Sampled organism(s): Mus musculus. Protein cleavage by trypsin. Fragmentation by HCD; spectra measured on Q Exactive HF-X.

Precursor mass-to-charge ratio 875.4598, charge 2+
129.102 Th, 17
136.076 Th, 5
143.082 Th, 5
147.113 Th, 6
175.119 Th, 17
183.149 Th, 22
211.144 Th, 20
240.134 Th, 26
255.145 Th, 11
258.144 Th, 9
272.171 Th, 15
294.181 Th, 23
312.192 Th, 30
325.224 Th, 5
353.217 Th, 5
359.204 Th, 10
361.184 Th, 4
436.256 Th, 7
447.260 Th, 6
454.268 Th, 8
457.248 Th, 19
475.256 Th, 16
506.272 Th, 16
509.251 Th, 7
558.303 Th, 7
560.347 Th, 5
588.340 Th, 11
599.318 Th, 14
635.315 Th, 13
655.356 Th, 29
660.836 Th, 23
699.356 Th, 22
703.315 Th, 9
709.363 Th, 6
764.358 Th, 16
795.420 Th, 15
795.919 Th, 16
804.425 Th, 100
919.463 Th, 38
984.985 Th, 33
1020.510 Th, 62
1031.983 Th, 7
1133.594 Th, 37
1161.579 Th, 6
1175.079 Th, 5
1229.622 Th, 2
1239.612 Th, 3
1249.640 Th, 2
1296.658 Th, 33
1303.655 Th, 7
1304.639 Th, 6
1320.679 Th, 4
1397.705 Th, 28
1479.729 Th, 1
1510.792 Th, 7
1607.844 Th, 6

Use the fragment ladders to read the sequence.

The precursor ion (m/z 875.4598, charge 2+) has a neutral mass of 1748.905 Da.

With water plus a proton (19.018) as the starting point, the y ladder from the C-terminus reads:
y1 175.119: +156.101 = R
y2 272.171: +97.052 = P
y3 359.204: +87.033 = S
y4 506.272: +147.068 = F
y5 635.315: +129.043 = E
y6 764.358: +129.043 = E
y8 1020.510: +256.152 = a mass that would fit K + Q
y9 1133.594: +113.084 = L/I
y10 1296.658: +163.064 = Y
y11 1397.705: +101.047 = T
y12 1510.792: +113.087 = L/I
y13 1607.844: +97.052 = P
Final y -> MH+: 142.07 = tentatively A + A

Starting from a proton (1.007), the b series reads from the N-terminus:
b2 143.082: +142.075 = tentatively A + A
b3 240.134: +97.052 = P
b4 353.217: +113.083 = L/I
b5 454.268: +101.051 = T

So far the sequence reads {142.075}PLTYL{256.152}EEFSPR, with masses in place of the unread parts. Each L may be isoleucine.

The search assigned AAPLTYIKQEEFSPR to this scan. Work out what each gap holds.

142.075 Da is AA, whose residues add up to 142.074.
256.152 Da is KQ, whose residues add up to 256.154.
The peptide's calculated mass is 1748.910 Da.

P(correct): 0.99
Annotated peaks:
m/z 175.119: y1+
m/z 272.171: y2+
m/z 359.204: y3+
m/z 506.272: y4+
m/z 635.315: y5+
m/z 764.358: y6+
m/z 1020.510: y8+
m/z 1133.594: y9+
m/z 1296.658: y10+
m/z 1397.705: y11+
m/z 699.356: y11++
m/z 1510.792: y12+
m/z 1607.844: y13+
m/z 804.425: y13++
m/z 143.082: b2+
m/z 240.134: b3+
m/z 353.217: b4+
m/z 454.268: b5+
m/z 558.303: b10++
m/z 255.145: y2-NH3+
m/z 795.420: y13-H2O++
m/z 795.919: y13-NH3++
m/z 436.256: b5-H2O+
m/z 599.318: b6-H2O+
m/z 325.224: a4+
m/z 183.149: internal PL-CO
m/z 211.144: internal PL
m/z 294.181: internal PLT-H2O
m/z 312.192: internal PLT
m/z 475.256: internal PLTY
m/z 588.340: internal PLTYI
m/z 136.076: imm Y